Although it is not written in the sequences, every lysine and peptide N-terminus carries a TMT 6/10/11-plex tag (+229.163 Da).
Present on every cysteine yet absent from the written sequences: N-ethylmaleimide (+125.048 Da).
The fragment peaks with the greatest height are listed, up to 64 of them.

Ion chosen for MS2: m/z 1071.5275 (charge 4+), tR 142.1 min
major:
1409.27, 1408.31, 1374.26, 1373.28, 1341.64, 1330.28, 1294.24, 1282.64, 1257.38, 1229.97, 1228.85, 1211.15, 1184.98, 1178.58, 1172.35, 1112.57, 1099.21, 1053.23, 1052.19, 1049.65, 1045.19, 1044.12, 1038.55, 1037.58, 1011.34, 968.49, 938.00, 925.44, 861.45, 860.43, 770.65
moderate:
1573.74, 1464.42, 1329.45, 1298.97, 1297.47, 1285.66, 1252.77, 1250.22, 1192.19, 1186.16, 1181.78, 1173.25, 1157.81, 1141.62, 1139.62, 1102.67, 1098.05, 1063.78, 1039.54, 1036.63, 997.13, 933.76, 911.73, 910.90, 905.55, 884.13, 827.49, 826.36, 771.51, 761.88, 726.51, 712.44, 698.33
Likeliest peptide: STFFNVLTNSQASAENFPFCTIDPNESRVPVPDER
Match confidence: probable
Formula: C186[13C]4H285N48[15N]O62S
Theoretical neutral mass: 4282.0480 Da
Error: +7.7 ppm
Matched intensity: 15%
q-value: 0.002
From protein: Obg-like ATPase 1 (Ola1, Q9CZ30)
Location: 36-70
Peak identities: 1297.47: y11, 1172.35: y19++, 1329.45: y22++ +AEN, 1408.31: y24++ +AS, 826.36: b5, 925.44: b6 +V, 1038.55: b7 +L, 1139.62: b8 +T, 1036.63: y9-H2O, 1157.81: b19-H2O++, 712.44: y6 or b4, 1039.54: b7 13C

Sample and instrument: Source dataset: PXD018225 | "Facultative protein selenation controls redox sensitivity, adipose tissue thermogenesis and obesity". Taxon: Mus musculus. Proteins were proteolysed with trypsin. The instrument was LTQ Orbitrap Velos, and the fragmentation method was CID. Fragment tolerance: 0.5 m/z.